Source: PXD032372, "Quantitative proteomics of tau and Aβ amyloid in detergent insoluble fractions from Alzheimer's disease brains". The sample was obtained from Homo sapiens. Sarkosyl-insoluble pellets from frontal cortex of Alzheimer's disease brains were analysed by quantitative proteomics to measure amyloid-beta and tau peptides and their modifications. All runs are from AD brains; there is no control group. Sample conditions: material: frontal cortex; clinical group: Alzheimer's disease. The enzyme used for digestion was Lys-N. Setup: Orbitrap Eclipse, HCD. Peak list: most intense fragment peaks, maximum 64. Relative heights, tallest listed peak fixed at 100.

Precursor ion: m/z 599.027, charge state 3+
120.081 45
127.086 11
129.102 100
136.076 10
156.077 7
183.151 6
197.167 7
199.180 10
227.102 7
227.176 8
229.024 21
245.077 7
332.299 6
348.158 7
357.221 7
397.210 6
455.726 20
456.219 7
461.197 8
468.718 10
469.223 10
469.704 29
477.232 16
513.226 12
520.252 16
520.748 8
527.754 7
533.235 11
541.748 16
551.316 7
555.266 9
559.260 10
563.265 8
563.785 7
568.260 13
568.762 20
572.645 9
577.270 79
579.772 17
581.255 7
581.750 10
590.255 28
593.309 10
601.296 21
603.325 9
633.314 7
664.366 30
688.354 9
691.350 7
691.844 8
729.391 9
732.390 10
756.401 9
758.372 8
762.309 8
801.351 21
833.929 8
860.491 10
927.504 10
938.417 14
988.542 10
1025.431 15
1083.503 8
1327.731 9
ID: KIIIPEIQKVSGNVEK (90%)
Species: Homo sapiens | Observed mass: 1794.059 Da | Order taken from the database: K1-I4, P5-E6, S11-K16
Matched peaks:
129.102 y1-H2O
551.316 y10++
633.314 y6
664.366 y12++
732.390 y7
860.491 y8
988.542 y9
1327.731 y12